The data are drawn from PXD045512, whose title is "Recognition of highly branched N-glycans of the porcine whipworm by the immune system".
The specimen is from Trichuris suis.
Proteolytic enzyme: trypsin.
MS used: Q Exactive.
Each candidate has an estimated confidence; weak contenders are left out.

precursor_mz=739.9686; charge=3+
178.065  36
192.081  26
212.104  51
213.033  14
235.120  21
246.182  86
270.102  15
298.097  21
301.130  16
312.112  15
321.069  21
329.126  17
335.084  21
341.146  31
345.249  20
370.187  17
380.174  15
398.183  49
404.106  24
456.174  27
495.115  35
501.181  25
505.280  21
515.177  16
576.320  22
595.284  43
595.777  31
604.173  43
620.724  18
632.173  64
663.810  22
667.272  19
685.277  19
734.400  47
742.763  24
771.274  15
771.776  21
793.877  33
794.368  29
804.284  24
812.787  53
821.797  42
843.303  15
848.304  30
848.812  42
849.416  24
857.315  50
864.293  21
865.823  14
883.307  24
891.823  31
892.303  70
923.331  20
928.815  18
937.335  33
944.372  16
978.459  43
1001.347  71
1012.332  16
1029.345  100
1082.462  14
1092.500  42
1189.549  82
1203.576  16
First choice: C(+57.02)C(+57.02)C(+71.04)HPYHPNEDGTAC(+57.02)VVK (probable)
Modified residues: carbamidomethylation on C1, carbamidomethylation on C2, propionamide on C3 and carbamidomethylation on C15 | Elemental formula: C90H136N28O30S4 | Calculated monoisotopic mass: 2216.8860 Da | Precursor mass error: -0.9 ppm | Explained intensity: 69% | Cleavages seen: 14 of 17 | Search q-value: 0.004 | Measured neutral mass: 2216.884 Da | Stretches of unproven order: P5-Y6, V17-K18
Peaks accounted for:
ion	m/z
int. PN	212.104
int. HP	235.120
y2	246.182
int. YH	301.130
int. C(+71.04)H	312.112
b2	321.069
int. C(+57.02)C(+71.04)	335.084
int. PNE	341.146
y3	345.249
int. HPY	398.183
int. PNED	456.174
b3	495.115
y4	505.280
b7^2+	515.177
y5	576.320
y11^2+	595.284
b9^2+	620.724
b4	632.173
y12^2+	663.810
y7	734.400
b11^2+	742.763
b12^2+	771.274
b12^2+ isotope	771.776
y14^2+	793.877
b13-H2O^2+	812.787
b13^2+	821.797
b14-H2O^2+	848.304
b14-NH3^2+	848.812
y8	849.416
b14^2+	857.315
a6	864.293
b6	892.303
b15-NH3^2+	928.815
b15^2+	937.335
y9	978.459
b7	1029.345
y10	1092.500
y11	1189.549